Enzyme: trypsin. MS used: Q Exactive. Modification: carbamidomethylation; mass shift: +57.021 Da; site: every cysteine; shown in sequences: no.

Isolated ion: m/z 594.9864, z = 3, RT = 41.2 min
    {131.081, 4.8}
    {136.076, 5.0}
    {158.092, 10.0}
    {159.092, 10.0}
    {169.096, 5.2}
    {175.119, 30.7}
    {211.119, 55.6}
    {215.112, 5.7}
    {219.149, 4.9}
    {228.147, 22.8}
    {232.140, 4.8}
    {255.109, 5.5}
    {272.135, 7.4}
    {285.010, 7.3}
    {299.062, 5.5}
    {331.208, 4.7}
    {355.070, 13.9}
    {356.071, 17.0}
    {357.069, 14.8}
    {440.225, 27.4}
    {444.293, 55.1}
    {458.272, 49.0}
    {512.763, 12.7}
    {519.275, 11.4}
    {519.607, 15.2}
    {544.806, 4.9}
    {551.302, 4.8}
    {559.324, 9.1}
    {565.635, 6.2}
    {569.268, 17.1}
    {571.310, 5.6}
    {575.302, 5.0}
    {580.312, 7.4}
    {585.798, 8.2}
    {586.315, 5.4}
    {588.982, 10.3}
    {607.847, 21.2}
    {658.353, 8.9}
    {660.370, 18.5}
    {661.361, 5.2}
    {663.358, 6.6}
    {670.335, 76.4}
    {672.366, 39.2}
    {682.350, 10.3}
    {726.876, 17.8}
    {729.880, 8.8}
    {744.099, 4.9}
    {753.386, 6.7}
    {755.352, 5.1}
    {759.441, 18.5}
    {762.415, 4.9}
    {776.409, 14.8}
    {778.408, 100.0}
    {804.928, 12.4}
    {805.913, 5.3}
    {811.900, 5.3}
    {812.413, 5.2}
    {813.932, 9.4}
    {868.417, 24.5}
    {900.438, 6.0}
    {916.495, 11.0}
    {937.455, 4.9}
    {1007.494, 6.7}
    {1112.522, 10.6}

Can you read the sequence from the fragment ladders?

The precursor sits at m/z 594.9864 with charge 3+, so the neutral mass is 1781.937 Da.

The y series goes from the C-terminus, and its starting value is water plus a proton (19.018):
y1 175.119: +156.101 = R
y2 232.140: +57.021 = G
y3 331.208: +99.068 = V
y4 444.293: +113.085 = L/I
y5 559.324: +115.031 = D
y6 660.370: +101.046 = T
y7 759.441: +99.071 = V
What remains between the final y ion and the whole peptide (MH+)? 1023.50 = residues left unassigned

The b-ion series, read from the N-terminus, with a start of 1.007 (one proton):
b2 228.147: +227.140 = possibly A + R, or L/I + N, or Q + V
b4 440.225: +212.078 = possibly D + P
b5 569.268: +129.043 = E
b6 682.350: +113.082 = L/I
b7 753.386: +71.036 = A
b8 868.417: +115.031 = D

Joining the ladders at b 868.417 and y 759.441: 156.09 = R

Result: {227.140}{212.078}ELADRVTDLVGR, incomplete where a mass is shown. L is written for L/I.

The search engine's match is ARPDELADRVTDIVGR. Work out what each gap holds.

- AR: calculated 227.138, observed 227.140
- PD: calculated 212.080, observed 212.078
The peptide's calculated mass is 1781.938 Da.

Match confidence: 0.99
Peak labels: 158.092 -> y1-NH3+, 175.119 -> y1+, 211.119 -> b2-NH3+, 215.112 -> y2-NH3+, 228.147 -> b2+, 232.140 -> y2+, 272.135 -> int(DR), 331.208 -> y3+, 440.225 -> b4+, 444.293 -> y4+, 458.272 -> y8++, 512.763 -> b9++, 519.275 -> y14+++, 519.607 -> y14+++ isotope, 551.302 -> y10++, 559.324 -> y5+, 569.268 -> b5+, 571.310 -> y15+++, 588.982 -> precursor-H2O+++, 607.847 -> y11++, 660.370 -> y6+, 663.358 -> y12-H2O++, 670.335 -> b12++, 672.366 -> y12++, 682.350 -> b6+, 726.876 -> b13++, 729.880 -> y13++, 753.386 -> b7+, 759.441 -> y7+, 776.409 -> b14++, 778.408 -> y14++, 804.928 -> b15++, 868.417 -> b8+, 1007.494 -> b9-NH3+